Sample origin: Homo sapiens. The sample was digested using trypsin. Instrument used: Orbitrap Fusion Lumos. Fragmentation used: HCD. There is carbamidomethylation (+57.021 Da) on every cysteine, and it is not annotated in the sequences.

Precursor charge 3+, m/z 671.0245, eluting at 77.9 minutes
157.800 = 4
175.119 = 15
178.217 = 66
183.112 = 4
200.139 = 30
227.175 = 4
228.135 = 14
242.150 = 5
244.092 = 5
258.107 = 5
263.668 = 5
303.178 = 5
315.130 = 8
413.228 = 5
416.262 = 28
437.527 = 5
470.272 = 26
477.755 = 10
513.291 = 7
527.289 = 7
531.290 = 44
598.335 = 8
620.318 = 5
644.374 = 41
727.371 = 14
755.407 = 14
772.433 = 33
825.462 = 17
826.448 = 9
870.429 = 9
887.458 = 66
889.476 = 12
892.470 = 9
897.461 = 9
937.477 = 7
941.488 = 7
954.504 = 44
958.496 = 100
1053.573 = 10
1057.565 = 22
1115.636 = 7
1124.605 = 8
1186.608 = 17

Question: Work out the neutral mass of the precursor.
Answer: 2010.052 Da, where the mass equals 3 times (m/z − 1.00728).

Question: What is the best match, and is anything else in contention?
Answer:
* NLK[GG]GGLQEVADQLDLQR (high)

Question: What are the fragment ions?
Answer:
m/z 175.119: y_1
m/z 303.178: y_2
m/z 416.262: y_3
m/z 531.290: y_4
m/z 644.374: y_5
m/z 772.433: y_6
m/z 887.458: y_7
m/z 958.496: y_8
m/z 1057.565: y_9
m/z 1186.608: y_10
m/z 892.470: y_15++
m/z 228.135: b_2
m/z 470.272: b_3
m/z 527.289: b_4
m/z 825.462: b_7
m/z 413.228: b_7++
m/z 954.504: b_8
m/z 477.755: b_8++
m/z 1053.573: b_9
m/z 1124.605: b_10
m/z 620.318: b_11++
m/z 755.407: y_6-NH3
m/z 870.429: y_7-NH3
m/z 937.477: b_8-NH3
m/z 200.139: a_2
m/z 242.150: LQ internal
m/z 244.092: DQ internal
m/z 258.107: QE internal
m/z 315.130: ADQ internal

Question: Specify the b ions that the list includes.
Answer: b2, b3, b4, b7, b8, b9, b10 and b11.

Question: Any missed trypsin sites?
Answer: Zero missed sites.

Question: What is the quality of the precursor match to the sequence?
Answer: Calc. m/z 671.0237, error +1.1 ppm.

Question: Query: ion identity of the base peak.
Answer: The ion observed at m/z 958.496 is y_8. It represents the last 8 residues (ADQLDLQR), charge 1+.